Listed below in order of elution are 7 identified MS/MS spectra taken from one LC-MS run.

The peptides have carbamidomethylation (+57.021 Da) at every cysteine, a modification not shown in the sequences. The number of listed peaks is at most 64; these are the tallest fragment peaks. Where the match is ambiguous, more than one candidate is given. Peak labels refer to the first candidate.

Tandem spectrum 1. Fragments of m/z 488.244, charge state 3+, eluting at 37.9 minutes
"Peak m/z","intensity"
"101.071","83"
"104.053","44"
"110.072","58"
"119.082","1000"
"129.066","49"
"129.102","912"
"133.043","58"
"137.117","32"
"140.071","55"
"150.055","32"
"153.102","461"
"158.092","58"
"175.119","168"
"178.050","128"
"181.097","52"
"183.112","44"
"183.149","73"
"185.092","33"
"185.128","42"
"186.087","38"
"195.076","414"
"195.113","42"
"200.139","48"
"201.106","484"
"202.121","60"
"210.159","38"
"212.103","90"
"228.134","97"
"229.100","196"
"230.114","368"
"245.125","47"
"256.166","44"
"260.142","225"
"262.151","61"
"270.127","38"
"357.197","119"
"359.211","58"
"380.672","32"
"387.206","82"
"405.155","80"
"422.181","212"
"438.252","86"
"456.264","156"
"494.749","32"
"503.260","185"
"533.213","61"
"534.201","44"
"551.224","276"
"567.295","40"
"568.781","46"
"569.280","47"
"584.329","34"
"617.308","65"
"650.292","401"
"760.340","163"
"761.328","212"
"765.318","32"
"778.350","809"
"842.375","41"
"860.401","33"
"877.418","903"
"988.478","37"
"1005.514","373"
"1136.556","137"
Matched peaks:
- imm(Q), 101.071
- imm(M), 104.053
- imm(C(cam)), 133.043
- y1-NH3, 158.092
- y1, 175.119
- internal-VQ-CO, 200.139
- internal-PM-CO, 201.106
- a2, 202.121
- b2-H2O, 212.103
- internal-VQ, 228.134
- internal-PM, 229.100
- b2, 230.114
- y2-NH3, 245.125
- internal-MK, 260.142
- y2, 262.151
- internal-PMK, 357.197
- internal-MKV, 359.211
- y6-H2O++, 380.672
- y3-NH3, 405.155
- y3, 422.181
- internal-PMKV, 456.264
- y8-NH3++, 494.749
- y8++, 503.260
- y4-H2O, 533.213
- y4-NH3, 534.201
- y4, 551.224
- y9++, 568.781
- b5-NH3, 569.280
- y10++, 617.308
- y5, 650.292
- y6-H2O, 760.340
- y6-NH3, 761.328
- y6, 778.350
- y7, 877.418
- y8-NH3, 988.478
- y8, 1005.514
- y9, 1136.556
Interpretation: TQPMKVQVECSR
Reliability: secure, 99%

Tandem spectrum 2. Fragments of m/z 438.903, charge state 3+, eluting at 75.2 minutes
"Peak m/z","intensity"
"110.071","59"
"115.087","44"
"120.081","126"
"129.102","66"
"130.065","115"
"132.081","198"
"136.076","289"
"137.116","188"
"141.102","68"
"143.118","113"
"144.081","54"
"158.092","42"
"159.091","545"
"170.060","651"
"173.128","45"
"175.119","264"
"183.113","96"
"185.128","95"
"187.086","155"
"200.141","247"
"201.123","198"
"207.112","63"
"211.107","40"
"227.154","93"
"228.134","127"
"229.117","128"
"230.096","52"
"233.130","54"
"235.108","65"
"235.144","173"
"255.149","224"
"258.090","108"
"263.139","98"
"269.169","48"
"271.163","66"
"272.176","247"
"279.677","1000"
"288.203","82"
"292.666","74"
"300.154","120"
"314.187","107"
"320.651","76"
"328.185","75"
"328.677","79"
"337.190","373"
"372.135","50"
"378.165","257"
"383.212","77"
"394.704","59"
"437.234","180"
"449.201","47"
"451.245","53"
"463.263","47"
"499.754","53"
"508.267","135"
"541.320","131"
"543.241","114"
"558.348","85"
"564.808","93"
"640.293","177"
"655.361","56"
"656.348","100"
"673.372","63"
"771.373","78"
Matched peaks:
- y1-NH3, 158.092
- imm(W), 159.091
- y1, 175.119
- y4-NH3++, 271.163
- a2, 272.176
- y4++, 279.677
- y2, 288.203
- y5-NH3++, 328.677
- y5++, 337.190
- y6++, 394.704
- y7++, 451.245
- y8-NH3++, 499.754
- y8++, 508.267
- y4-NH3, 541.320
- y4, 558.348
- y9++, 564.808
- y5-NH3, 656.348
- y5, 673.372
- y6-NH3, 771.373
Interpretation: WINLDN[Deamidated]NRIR
Reliability: secure, 99%

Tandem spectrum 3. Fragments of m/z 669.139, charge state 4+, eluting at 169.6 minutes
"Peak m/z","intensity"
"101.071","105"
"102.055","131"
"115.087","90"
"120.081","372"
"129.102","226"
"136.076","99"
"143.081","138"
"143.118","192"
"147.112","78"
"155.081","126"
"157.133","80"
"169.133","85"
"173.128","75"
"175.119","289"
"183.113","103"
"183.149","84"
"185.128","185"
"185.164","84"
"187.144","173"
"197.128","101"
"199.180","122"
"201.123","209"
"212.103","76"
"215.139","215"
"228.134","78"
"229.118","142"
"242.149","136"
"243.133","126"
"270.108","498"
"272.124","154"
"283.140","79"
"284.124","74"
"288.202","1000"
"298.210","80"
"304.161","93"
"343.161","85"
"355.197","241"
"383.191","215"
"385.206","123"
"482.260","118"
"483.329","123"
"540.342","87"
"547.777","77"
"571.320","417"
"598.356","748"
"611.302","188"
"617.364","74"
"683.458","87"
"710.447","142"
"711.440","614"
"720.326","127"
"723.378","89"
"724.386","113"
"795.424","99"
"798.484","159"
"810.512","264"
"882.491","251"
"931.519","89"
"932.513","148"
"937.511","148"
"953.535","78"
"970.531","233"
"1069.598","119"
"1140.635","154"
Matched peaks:
- imm(E), 102.055
- y1, 175.119
- internal-AVG, 228.134
- internal-PGD, 270.108
- internal-VGD, 272.124
- internal-PAD, 284.124
- y2, 288.202
- internal-AVGD, 343.161
- internal-PGDI, 383.191
- internal-GDIV, 385.206
- internal-PGDIV, 482.260
- b4, 483.329
- y5, 571.320
- b5, 598.356
- internal-PGDIVE, 611.302
- b6, 711.440
- y7, 798.484
- b7, 810.512
- y18++, 932.513
- y9, 970.531
- y10, 1069.598
- y11, 1140.635
Interpretation: [Acetyl]-IKAKDIVPGDIVEIAVGDKVPADIR
Reliability: probable, 90%

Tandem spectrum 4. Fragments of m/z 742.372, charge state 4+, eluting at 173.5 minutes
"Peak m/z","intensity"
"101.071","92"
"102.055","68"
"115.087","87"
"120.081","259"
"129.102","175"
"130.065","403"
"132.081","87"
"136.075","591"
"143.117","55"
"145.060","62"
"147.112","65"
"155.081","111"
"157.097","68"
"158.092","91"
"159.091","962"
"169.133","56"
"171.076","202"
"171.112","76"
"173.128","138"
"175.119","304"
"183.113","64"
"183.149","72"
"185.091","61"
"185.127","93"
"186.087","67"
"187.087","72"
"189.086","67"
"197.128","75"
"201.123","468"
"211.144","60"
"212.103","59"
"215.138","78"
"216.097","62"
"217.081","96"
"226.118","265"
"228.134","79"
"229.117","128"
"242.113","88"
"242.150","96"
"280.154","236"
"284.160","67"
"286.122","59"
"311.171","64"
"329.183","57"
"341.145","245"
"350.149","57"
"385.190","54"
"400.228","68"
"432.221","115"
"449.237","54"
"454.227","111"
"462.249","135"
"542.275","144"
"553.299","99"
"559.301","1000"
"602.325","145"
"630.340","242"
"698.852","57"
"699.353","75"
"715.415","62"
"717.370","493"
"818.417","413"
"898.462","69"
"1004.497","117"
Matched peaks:
- imm(Q), 101.071
- imm(Y), 136.075
- internal-IG-CO, 143.117
- b2, 145.060
- internal-PG, 155.081
- internal-SP-CO, 157.097
- y1-NH3, 158.092
- imm(W), 159.091
- internal-TS-H2O, 171.076
- internal-IG, 171.112
- internal-VT-CO, 173.128
- y1, 175.119
- internal-VT-H2O, 183.113
- internal-SP, 185.091
- internal-TS, 189.086
- internal-IT-H2O, 197.128
- internal-VT, 201.123
- internal-IT, 215.138
- internal-TD, 217.081
- internal-PQ, 226.118
- internal-DL, 229.117
- b3, 242.113
- internal-IGA, 242.150
- y5++, 280.154
- internal-PGM, 286.122
- internal-SIGA, 329.183
- internal-PQD, 341.145
- internal-YW, 350.149
- internal-PGMV, 385.190
- internal-PQDL, 454.227
- y4, 462.249
- y5-NH3, 542.275
- internal-PQDLV, 553.299
- y5, 559.301
- y6, 630.340
- y7-H2O, 699.353
- y7, 717.370
- y8, 818.417
- y9, 1004.497
Interpretation: GSPQDLVTKDITDTSIGAYWTSAPGMVR
Reliability: probable, 90%

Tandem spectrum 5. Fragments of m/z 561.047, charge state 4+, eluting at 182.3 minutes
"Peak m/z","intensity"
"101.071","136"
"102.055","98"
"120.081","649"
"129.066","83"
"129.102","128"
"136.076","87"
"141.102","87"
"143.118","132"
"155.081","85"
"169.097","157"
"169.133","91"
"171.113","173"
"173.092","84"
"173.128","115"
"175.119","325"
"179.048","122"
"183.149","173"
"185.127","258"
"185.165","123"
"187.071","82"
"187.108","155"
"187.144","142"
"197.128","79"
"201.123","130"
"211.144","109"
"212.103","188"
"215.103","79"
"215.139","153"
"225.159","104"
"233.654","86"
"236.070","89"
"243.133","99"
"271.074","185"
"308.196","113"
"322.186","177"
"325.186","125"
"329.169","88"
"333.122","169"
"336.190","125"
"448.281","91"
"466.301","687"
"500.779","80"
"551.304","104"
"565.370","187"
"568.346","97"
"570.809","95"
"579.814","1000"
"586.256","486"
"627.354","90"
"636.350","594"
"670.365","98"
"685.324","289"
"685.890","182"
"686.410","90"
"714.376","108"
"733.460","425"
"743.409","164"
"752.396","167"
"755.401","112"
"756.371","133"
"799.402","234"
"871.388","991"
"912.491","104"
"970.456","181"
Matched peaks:
- a2, 101.071
- imm(E), 102.055
- b2, 129.066
- internal-VA-CO, 143.118
- internal-TA-H2O, 155.081
- internal-VA, 171.113
- internal-TA, 173.092
- y1, 175.119
- internal-AL, 185.127
- internal-AD, 187.071
- internal-DV-CO, 187.108
- internal-DV, 215.103
- internal-LE-CO, 215.139
- internal-LE, 243.133
- y8++, 500.779
- y9++, 551.304
- y10-H2O++, 570.809
- y10++, 579.814
- b6, 586.256
- y11-H2O++, 627.354
- y11++, 636.350
- y5-NH3, 670.365
- b7, 685.324
- y12++, 685.890
- y13++, 743.409
- b8, 756.371
- y6-NH3, 799.402
- b9, 871.388
- y7-NH3, 912.491
- b10, 970.456
Interpretation: GADRADVADVLGTALEELNRR
Reliability: secure, 99%

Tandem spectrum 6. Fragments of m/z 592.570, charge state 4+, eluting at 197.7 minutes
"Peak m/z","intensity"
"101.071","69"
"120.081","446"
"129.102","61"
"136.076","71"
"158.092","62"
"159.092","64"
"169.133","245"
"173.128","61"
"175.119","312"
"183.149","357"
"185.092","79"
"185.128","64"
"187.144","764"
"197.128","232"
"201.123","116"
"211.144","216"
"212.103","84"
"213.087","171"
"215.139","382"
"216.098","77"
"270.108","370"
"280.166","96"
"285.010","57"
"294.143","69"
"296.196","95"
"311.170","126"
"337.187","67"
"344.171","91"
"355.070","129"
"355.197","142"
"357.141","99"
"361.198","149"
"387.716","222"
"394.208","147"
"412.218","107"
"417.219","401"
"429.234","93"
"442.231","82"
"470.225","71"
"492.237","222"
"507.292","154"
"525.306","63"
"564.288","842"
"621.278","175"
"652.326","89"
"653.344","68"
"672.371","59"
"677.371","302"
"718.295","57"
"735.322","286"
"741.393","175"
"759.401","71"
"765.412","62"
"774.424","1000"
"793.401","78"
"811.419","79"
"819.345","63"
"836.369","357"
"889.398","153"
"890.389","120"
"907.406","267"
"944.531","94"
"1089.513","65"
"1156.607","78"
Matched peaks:
- imm(Q), 101.071
- imm(F), 120.081
- y1-NH3, 158.092
- y1, 175.119
- internal-LP-CO, 183.149
- internal-SP, 185.092
- a2, 187.144
- b2-H2O, 197.128
- internal-LP, 211.144
- internal-PD, 213.087
- b2, 215.139
- internal-PDG, 270.108
- b3-H2O, 296.196
- internal-GTPV, 355.197
- internal-SPDG, 357.141
- y7++, 387.716
- y4, 417.219
- b4, 429.234
- y5, 564.288
- b6-H2O, 653.344
- y6, 677.371
- y7, 774.424
- b8-H2O, 811.419
- y9, 944.531
- y11, 1156.607
Interpretation: TIVDLEGTPVVSPDGLPLFGQGR
Reliability: probable, 90%

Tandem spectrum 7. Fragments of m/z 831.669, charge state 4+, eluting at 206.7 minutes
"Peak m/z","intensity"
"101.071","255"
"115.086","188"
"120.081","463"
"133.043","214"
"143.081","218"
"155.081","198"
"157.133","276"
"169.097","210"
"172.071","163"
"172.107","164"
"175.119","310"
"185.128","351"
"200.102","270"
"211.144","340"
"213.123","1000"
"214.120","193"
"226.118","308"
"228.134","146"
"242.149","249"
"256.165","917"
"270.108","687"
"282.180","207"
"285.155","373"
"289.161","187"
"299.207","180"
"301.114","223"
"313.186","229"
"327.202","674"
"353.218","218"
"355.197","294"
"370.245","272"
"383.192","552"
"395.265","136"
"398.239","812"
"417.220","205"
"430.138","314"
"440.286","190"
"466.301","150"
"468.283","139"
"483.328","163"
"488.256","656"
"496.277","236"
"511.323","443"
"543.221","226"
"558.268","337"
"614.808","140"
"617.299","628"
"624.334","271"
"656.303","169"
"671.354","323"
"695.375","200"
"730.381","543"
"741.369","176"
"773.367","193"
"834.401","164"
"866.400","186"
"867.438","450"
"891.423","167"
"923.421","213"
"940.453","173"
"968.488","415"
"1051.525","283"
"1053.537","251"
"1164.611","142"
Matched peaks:
- imm(Q), 101.071
- a2, 115.086
- imm(C(cam)), 133.043
- b2, 143.081
- internal-PG, 155.081
- internal-AL-CO, 157.133
- internal-NG, 172.071
- internal-QA-CO, 172.107
- y1, 175.119
- internal-AL, 185.128
- internal-QA, 200.102
- internal-IN, 228.134
- internal-IQ, 242.149
- b3, 256.165
- internal-PGD, 270.108
- internal-ING, 285.155
- y2, 289.161
- a4, 299.207
- internal-NGE, 301.114
- internal-IQA, 313.186
- b4, 327.202
- a5, 370.245
- internal-PGDL, 383.192
- b5, 398.239
- y3, 417.220
- internal-CPGD, 430.138
- a6, 483.328
- y4, 488.256
- internal-PGDLI, 496.277
- b6, 511.323
- y9++, 558.268
- y10++, 614.808
- y5, 617.299
- internal-PGDLIQ, 624.334
- b7, 671.354
- y6, 730.381
- y13-CH4SO++, 741.369
- y13++, 773.367
- y15-CH4SO++, 834.401
- y15++, 866.400
- y7, 867.438
- y16-CH4SO++, 891.423
- y16++, 923.421
- b10, 940.453
- y8, 968.488
- y9-CH4SO, 1051.525
- b11, 1053.537
- y10-CH4SO, 1164.611
Interpretation: AALAALCPGDLIQAINGESTELM[Oxidation]THLEAQNR
Reliability: secure, 99%

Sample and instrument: The specimen is from Homo sapiens. Conditions of this sample: material: breast tumour tissue (FFPE) spiked with super-SILAC mix. enzyme=trypsin. The spectra were recorded with HCD fragmentation.